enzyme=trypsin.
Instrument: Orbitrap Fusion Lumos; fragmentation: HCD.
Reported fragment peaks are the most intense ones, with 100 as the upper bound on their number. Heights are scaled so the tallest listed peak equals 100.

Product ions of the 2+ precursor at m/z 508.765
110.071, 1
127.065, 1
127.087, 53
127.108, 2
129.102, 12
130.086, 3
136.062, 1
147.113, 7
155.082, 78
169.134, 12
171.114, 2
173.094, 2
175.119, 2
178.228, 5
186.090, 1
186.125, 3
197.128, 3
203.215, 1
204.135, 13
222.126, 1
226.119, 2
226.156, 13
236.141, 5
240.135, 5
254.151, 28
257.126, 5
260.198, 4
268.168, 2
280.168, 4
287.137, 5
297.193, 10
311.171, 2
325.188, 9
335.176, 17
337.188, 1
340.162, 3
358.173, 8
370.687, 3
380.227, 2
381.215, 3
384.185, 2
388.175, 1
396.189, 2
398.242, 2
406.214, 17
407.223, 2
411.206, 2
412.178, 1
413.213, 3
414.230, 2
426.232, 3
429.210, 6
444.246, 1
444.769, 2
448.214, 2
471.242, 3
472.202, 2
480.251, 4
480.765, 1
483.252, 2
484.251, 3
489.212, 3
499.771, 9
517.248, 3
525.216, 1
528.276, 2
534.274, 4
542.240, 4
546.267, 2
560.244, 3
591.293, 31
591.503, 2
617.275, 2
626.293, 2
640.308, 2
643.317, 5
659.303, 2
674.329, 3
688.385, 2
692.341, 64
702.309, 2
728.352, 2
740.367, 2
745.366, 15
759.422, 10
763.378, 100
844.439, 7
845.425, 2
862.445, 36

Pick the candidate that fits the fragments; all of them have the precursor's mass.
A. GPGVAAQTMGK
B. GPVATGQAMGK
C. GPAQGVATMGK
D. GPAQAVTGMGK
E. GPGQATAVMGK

B fits best.

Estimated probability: 99%
Ions assigned: {"147.11": "y1", "204.14": "y2", "335.18": "y3", "406.21": "y4", "534.27": "y5", "591.29": "y6", "692.34": "y7", "763.38": "y8", "862.45": "y9", "480.25": "y10 2+", "155.08": "b2", "254.15": "b3", "325.19": "b4", "426.23": "b5", "483.25": "b6", "129.10": "y1-H2O", "130.09": "y1-NH3", "186.13": "y2-H2O", "517.25": "y5-NH3", "674.33": "y7-H2O", "745.37": "y8-H2O", "844.44": "y9-H2O", "845.43": "y9-NH3", "471.24": "y10-H2O 2+", "236.14": "b3-H2O", "127.09": "a2", "226.16": "a3", "297.19": "a4", "398.24": "a5", "169.13": "internal PV-CO", "171.11": "internal VA", "173.09": "internal AT", "186.09": "internal GQ", "197.13": "internal PV", "257.13": "internal GQA", "268.17": "internal PVA", "287.14": "internal TGQ", "358.17": "internal ATGQ"}